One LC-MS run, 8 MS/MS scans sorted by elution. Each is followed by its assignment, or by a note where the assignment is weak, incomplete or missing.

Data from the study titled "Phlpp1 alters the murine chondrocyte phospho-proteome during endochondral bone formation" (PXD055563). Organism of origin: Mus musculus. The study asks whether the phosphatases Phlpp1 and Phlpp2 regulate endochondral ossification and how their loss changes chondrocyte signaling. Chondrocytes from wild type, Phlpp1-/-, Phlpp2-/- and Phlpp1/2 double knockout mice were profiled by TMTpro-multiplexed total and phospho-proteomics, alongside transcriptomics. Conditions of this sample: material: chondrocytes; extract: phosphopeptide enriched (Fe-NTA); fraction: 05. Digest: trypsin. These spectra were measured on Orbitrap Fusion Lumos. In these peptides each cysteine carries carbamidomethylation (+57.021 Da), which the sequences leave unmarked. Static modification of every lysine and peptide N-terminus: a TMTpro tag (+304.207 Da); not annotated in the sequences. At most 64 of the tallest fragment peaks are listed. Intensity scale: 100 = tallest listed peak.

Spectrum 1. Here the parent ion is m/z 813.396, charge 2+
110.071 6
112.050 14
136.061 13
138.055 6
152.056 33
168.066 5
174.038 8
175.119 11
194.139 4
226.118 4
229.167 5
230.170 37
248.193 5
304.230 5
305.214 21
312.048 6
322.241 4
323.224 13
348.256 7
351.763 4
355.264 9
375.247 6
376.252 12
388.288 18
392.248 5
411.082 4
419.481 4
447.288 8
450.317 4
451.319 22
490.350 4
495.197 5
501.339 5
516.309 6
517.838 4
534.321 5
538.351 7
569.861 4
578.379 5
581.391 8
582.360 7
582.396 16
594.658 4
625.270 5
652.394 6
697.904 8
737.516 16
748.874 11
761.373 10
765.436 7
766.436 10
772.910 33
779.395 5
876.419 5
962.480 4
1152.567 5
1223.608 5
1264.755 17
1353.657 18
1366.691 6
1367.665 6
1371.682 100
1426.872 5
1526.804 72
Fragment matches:
m/z 451.319: y1
m/z 305.214: cleaved tag
m/z 376.252: b1
m/z 766.436: y4
m/z 447.288: b2
m/z 348.256: a1
m/z 538.351: y2
m/z 516.309: b3-H3PO4
m/z 652.394: y3
m/z 876.419: b6-H3PO4
m/z 1152.567: y8-H3PO4
Top candidate: AAS[Phospho]MDNNSK
Match confidence: highly likely
Other contenders: none
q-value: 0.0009 | From protein: Forkhead box protein O1 (Foxo1, Q9R1E0) | Residues: 251-259 | Measured neutral mass: 1624.777 Da

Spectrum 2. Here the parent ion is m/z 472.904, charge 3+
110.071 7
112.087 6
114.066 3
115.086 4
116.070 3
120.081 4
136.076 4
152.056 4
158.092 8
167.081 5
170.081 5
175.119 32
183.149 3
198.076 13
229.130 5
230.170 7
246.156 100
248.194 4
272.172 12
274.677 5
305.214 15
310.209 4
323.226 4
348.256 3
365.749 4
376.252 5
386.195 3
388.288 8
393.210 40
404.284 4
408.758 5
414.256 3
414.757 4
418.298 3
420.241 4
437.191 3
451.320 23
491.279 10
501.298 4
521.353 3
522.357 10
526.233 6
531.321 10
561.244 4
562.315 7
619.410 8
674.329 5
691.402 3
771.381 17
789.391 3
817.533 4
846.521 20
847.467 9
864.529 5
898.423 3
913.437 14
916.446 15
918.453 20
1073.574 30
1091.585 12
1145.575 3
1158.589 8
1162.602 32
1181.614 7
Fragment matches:
m/z 246.156: y2
m/z 175.119: y1
m/z 1073.574: b7-H3PO4
m/z 771.381: y7-H3PO4
m/z 305.214: cleaved tag
m/z 531.321: b2-NH3
m/z 158.092: y1-NH3
m/z 112.087: imm(R-NH3)
m/z 229.130: y2-NH3
m/z 274.677: b2(2+)
m/z 674.329: y6-H3PO4
m/z 561.244: y5-H3PO4
m/z 414.256: b5-H3PO4(2+)
m/z 386.195: y7-H3PO4(2+)
Top candidate: SRPLS[Phospho]MDAR
Match confidence: almost certain
Other contenders: none
From protein: Serine/threonine-protein kinase 10 (Stk10, O55098) | Residues: 412-420 | Measured neutral mass: 1415.690 Da

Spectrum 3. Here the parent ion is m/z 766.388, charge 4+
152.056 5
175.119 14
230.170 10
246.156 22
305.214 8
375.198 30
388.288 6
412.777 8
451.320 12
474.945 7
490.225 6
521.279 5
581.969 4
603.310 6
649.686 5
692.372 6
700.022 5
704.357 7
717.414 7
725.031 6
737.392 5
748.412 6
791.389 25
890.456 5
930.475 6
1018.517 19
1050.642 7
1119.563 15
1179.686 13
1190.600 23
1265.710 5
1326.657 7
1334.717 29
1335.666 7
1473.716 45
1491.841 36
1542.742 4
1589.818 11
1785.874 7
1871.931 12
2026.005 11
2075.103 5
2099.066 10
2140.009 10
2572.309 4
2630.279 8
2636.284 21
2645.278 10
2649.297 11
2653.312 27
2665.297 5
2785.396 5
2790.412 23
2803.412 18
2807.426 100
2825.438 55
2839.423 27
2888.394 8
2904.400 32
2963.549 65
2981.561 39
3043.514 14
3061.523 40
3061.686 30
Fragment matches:
m/z 1473.716: y15
m/z 1491.841: b8-H3PO4
m/z 375.198: y3
m/z 791.389: y7
m/z 1190.600: y12
m/z 246.156: y2
m/z 1018.517: y10
m/z 1119.563: y11
m/z 175.119: y1
m/z 1179.686: b5
m/z 1589.818: b8
m/z 412.777: b2(2+)
m/z 2888.394: b22
m/z 305.214: cleaved tag
m/z 1785.874: y18-H3PO4
m/z 474.945: b7(3+)
m/z 704.357: y6
m/z 1335.666: b20-H2O(2+)
m/z 1050.642: b4
m/z 603.310: y5
m/z 490.225: y4
m/z 725.031: b15(3+)
m/z 2075.103: b15-H3PO4
m/z 890.456: y8
m/z 1542.742: y16-H3PO4
m/z 581.969: b10(3+)
Top candidate: SKPEESRS[Phospho]PGEATAGVSTLDEAR
Match confidence: highly likely
Other contenders: SKPEES[Phospho]RSPGEATAGVSTLDEAR [less likely]
The peaks do not settle the modification site.
From protein: Lysine-specific demethylase 4B (Kdm4b, Q91VY5) | Residues: 411-433 | Measured neutral mass: 3061.523 Da

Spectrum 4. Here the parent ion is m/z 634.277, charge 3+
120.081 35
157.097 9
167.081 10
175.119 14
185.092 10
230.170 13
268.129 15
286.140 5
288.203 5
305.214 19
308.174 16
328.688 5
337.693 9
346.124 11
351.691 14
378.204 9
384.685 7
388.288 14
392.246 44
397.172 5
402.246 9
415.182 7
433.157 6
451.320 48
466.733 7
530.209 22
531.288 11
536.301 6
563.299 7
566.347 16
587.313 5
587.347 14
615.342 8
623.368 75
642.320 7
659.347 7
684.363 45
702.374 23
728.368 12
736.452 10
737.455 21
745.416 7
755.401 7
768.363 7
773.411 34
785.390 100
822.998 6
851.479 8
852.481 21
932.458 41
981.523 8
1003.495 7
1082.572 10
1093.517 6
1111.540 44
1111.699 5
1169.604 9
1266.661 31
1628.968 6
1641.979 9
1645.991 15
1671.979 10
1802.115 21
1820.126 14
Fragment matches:
m/z 785.390: y7-H3PO4
m/z 392.246: b1
m/z 932.458: y8-H3PO4
m/z 120.081: imm(F)
m/z 773.411: b6-H3PO4
m/z 702.374: b5-H3PO4
m/z 305.214: cleaved tag
m/z 175.119: y1
m/z 728.368: y6-H3PO4
m/z 531.288: y4
m/z 402.246: y3
m/z 615.342: b4-H3PO4
m/z 659.347: y5
m/z 642.320: y5-NH3
m/z 1003.495: y9-H3PO4
m/z 466.733: y8-H3PO4(2+)
m/z 288.203: y2
Top candidate: SPS[Phospho]GSAFGS[Phospho]QENLR
Match confidence: highly likely
Other contenders: SPSGS[Phospho]AFGS[Phospho]QENLR [less likely]
The peaks do not settle the modification site.
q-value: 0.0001 | From protein: Dedicator of cytokinesis protein 7 (Dock7, Q8R1A4) | Residues: 1420-1433 | Measured neutral mass: 1899.809 Da

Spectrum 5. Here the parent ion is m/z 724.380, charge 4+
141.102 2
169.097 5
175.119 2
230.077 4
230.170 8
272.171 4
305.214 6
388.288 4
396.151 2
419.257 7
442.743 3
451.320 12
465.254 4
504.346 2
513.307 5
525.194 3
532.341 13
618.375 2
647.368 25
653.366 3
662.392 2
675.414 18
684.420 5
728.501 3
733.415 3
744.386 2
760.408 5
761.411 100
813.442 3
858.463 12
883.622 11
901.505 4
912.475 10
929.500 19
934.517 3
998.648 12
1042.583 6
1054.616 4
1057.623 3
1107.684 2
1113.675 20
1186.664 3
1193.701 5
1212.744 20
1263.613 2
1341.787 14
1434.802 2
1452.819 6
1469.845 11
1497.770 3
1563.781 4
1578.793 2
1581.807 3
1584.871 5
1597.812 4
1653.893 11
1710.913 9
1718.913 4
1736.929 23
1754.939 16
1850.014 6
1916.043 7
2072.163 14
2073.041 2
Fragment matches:
m/z 761.411: b5
m/z 647.368: b4
m/z 1113.675: y4
m/z 1212.744: y5
m/z 929.500: b7
m/z 1754.939: y10-H3PO4
m/z 1341.787: y6
m/z 532.341: b3
m/z 451.320: y1
m/z 858.463: b6
m/z 998.648: y3
m/z 883.622: y2
m/z 1653.893: y9-H3PO4
m/z 1469.845: y7
m/z 912.475: b7-NH3
m/z 419.257: b2
m/z 305.214: cleaved tag
m/z 1042.583: b8
m/z 1452.819: y7-NH3
m/z 169.097: int. PA
m/z 1584.871: y8
m/z 901.505: a7
m/z 230.077: int. DN
m/z 733.415: a5
m/z 934.517: y11-H3PO4(2+)
m/z 662.392: y6-H2O(2+)
m/z 744.386: b5-NH3
m/z 141.102: int. PA-CO
m/z 504.346: a3
Top candidate: GGIDNPAITS[Phospho]DQEVDDKK
Match confidence: highly likely
Other contenders: GGIDNPAIT[Phospho]SDQEVDDKK [less likely]
The peaks do not settle the modification site.
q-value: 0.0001 | From protein: Rho GTPase-activating protein 5 (Arhgap5, P97393) | Residues: 1210-1227 | Measured neutral mass: 2893.491 Da

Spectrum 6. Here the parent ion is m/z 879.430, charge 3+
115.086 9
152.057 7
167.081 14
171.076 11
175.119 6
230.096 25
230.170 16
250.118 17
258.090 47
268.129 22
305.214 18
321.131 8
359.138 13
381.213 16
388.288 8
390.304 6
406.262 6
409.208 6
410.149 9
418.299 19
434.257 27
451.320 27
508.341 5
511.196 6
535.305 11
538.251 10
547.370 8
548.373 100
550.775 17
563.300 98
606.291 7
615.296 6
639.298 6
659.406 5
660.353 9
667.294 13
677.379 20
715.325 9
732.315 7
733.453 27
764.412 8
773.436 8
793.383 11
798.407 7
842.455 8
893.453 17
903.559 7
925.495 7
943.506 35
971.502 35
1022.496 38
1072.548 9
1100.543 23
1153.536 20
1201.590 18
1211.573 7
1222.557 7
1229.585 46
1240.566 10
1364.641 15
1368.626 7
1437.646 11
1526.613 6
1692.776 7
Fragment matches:
m/z 548.373: y2
m/z 1022.496: b7
m/z 451.320: y1
m/z 733.453: y4
m/z 1153.536: b8
m/z 677.379: b4
m/z 418.299: b1
m/z 305.214: cleaved tag
m/z 893.453: b6
m/z 1437.646: b11-H3PO4
m/z 1240.566: b9
m/z 764.412: b5
m/z 1368.626: b10
m/z 1222.557: b9-H2O
m/z 1692.776: b14-H3PO4
m/z 903.559: y6
m/z 390.304: a1
m/z 659.406: y3-NH3
Top candidate: LSGDSEEMSQS[Phospho]PTGLGQPK
Match confidence: more likely than not
Other contenders: LSGDSEEMSQSPT[Phospho]GLGQPK [less likely]
The peaks do not settle the modification site.
From protein: Bromodomain adjacent to zinc finger domain protein 2A (Baz2a, Q91YE5) | Residues: 1373-1391 | Measured neutral mass: 2635.268 Da

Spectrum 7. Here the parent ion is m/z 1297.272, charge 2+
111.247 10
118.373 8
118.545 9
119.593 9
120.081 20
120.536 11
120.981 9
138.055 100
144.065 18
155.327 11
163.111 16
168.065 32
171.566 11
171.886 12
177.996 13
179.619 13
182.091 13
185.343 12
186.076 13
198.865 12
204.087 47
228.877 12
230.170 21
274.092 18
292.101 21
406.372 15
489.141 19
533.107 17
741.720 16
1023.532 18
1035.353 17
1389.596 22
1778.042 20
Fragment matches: nothing assigned
Top candidate: not identified
Measured neutral mass: 2592.529 Da

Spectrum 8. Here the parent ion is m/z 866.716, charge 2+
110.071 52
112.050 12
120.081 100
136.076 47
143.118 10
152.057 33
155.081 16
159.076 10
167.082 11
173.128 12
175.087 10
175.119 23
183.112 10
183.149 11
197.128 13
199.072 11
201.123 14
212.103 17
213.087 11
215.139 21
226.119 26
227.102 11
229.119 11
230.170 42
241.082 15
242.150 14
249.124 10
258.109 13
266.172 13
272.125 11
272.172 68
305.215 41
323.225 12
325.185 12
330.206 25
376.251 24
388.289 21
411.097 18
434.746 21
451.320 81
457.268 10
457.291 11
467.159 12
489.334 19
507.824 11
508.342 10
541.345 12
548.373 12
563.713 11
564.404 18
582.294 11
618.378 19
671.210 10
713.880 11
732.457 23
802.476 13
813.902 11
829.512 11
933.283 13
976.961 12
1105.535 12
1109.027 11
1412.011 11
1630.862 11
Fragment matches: nothing assigned
Top candidate: none found
Measured neutral mass: 1731.417 Da